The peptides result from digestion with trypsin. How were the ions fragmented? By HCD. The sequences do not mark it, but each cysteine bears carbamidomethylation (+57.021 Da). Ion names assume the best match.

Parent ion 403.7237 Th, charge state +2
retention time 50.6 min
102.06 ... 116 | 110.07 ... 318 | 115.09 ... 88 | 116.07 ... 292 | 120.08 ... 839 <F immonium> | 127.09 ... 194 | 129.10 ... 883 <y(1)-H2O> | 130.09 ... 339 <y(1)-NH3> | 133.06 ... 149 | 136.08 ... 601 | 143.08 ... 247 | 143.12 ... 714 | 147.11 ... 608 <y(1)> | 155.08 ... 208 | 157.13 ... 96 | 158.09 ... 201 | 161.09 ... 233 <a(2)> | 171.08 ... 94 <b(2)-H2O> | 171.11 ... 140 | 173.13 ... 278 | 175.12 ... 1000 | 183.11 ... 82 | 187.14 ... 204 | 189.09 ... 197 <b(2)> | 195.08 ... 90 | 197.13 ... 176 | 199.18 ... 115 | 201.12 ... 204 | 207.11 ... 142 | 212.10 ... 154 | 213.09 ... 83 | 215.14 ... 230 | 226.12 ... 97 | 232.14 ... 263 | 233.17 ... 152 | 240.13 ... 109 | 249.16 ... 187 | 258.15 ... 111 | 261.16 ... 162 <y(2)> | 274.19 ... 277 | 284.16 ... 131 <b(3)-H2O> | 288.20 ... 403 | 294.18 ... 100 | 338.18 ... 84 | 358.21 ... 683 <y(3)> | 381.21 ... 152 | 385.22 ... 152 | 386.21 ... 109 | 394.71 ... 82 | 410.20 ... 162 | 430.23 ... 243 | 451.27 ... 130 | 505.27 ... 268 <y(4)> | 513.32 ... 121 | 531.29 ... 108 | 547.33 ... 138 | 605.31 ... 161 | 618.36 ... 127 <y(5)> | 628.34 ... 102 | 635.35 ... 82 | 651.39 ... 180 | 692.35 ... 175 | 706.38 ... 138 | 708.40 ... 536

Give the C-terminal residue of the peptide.
Lysine [K].

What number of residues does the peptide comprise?
A total of 7 residues.

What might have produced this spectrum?
STLFPNK (high)